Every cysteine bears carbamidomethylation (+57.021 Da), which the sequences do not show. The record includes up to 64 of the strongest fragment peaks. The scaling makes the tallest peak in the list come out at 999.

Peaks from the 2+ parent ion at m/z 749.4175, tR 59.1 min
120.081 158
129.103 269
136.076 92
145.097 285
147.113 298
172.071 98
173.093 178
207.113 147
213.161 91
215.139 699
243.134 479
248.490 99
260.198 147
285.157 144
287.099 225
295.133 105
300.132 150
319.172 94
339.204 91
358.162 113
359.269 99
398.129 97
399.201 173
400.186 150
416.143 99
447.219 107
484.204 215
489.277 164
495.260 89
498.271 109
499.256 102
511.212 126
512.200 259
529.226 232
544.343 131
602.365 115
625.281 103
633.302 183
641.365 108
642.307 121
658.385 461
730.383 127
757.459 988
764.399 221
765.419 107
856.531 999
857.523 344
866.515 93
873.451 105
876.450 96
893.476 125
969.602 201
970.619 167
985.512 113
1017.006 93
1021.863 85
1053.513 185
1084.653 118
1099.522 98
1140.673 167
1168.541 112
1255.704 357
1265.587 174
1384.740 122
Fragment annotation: 147.11 (y1 +K), 260.20 (y2 +I), 359.27 (y3 +V), 544.34 (y5 +GQ), 658.39 (y6 +N), 757.46 (y7 +V), 856.53 (y8 +V), 969.60 (y9 +L), 1140.67 (y11 +GN), 1255.70 (y12 +D), 1384.74 (y13 +E), 243.13 (b2 +IE), 358.16 (b3 +D), 529.23 (b5 +GN), 642.31 (b6 +L), 129.10 (y1-H2O), 641.37 (y6-NH3), 511.21 (b5-H2O), 512.20 (b5-NH3), 625.28 (b6-NH3), 215.14 (a2), 172.07 (int GN), 213.16 (int LV), 285.16 (int GNL), 287.10 (int DGN), 300.13 (int NGQ), 399.20 (int VNGQ), 400.19 (int DGNL), 416.14 (int EDGN)
What it could be:
#1 IEDGNLVVNGQVIK (99%)
Mods: none | Chemical formula: C65H112N18O22 | Theoretical neutral mass: 1496.8199 Da | Mass error: +0.4 ppm | Intensity explained: 61% | Cleavages seen: 11 of 13 | From protein: Glyceraldehyde-3-phosphate dehydrogenase (GAPDH, A0A4Y5WRP7) | Location: 12-25 | Residues whose order the peaks leave open: G4-N5, G10-Q11

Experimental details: The digest was prepared with trypsin. Spectra were acquired on Q Exactive HF.